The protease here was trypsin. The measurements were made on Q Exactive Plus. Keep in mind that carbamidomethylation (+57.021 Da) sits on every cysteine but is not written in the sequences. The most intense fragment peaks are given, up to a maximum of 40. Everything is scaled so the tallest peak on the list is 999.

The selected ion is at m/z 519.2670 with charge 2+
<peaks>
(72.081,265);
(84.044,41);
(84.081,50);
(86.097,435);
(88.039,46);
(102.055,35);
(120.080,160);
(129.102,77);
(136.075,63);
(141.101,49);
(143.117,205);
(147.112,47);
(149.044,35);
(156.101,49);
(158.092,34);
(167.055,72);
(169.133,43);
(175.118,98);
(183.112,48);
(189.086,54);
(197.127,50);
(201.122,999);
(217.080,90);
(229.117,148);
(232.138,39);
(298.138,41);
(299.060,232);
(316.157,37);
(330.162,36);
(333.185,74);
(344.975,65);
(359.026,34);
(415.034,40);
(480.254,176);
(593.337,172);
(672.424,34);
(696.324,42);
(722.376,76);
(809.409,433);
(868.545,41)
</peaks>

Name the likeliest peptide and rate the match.
DISELFTGR - very high, 99%

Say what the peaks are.
  201.122 a2
  86.097 Imm-L/I
  809.409 y7
  480.254 y4
  593.337 y5
  120.080 Imm-F
  229.117 b2
  175.118 y1
  217.080 int SE
  722.376 y6
  333.185 y3
  189.086 int SE-CO
  88.039 a1
  84.044 Imm-E-H2O
  298.138 b3-H2O
  232.138 y2
  316.157 y3-NH3
  330.162 int ISE
  102.055 Imm-E
  158.092 y1-NH3

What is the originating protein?
D-arabinono-1,4-lactone oxidase C-terminal domain-containing protein (PTTT1_LOCUS35501, A0A8J9X749), residues 84 to 92.